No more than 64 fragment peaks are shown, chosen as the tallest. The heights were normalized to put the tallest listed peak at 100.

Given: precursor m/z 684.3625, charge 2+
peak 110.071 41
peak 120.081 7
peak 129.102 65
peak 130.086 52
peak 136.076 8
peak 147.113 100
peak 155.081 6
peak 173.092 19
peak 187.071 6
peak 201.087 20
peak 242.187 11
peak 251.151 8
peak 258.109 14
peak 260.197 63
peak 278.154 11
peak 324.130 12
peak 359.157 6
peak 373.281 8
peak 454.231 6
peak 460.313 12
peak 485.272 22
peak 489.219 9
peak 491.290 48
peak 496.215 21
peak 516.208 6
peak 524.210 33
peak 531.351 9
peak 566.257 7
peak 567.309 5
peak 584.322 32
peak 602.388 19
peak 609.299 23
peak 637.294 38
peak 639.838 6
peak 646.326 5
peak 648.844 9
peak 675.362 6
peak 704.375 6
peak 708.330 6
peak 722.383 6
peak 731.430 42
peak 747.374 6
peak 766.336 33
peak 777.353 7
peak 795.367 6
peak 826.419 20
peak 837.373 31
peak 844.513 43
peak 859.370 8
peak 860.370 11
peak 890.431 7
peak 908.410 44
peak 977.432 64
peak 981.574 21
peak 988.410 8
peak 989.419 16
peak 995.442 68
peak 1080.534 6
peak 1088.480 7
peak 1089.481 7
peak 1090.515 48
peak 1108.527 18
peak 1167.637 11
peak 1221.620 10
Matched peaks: {"y1 +K": 147.113, "y2 +L": 260.197, "y3 +I": 373.281, "y4 +S": 460.313, "y5 +A": 531.351, "y6 +A": 602.388, "y7 +E": 731.430, "y8 +L": 844.513, "y9 +H": 981.574, "y9++": 491.290, "y11 +GE": 1167.637, "y11++": 584.322, "y12++ +E": 648.844, "b2 +AE": 201.087, "b3 +G": 258.109, "b5 +EH": 524.210, "b6 +L": 637.294, "b7 +E": 766.336, "b8 +A": 837.373, "b9 +A": 908.410, "b10 +S": 995.442, "b11 +I": 1108.527, "b12 +L": 1221.620, "y1-H2O": 129.102, "y1-NH3": 130.086, "y2-H2O": 242.187, "y12-H2O++": 639.838, "b10-H2O": 977.432, "b10-H2O++": 489.219, "b11-H2O": 1090.515, "a2": 173.092, "a5": 496.215, "a6": 609.299, "a11": 1080.534, "precursor-H2O++": 675.362, "int. EG": 187.071, "int. HL": 251.151, "int. GEH": 324.130, "int. EAAS": 359.157, "immonium H": 110.071}
Likeliest peptide: AEGEHLEAASILK
Probability correct: 0.99
Lower-ranked matches: none
PTMs: none; Formula: C59H98N16O21; Share of listed intensity explained: 85%; Cleavages seen: 12 of 12; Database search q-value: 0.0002; Taxon: Dehalobacter restrictus

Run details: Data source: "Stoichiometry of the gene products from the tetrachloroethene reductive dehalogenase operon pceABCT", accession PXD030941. Sampled organism(s): Dehalobacter restrictus. Proteolysis: trypsin. Spectra from Orbitrap Exploris 480, fragmentation method HCD.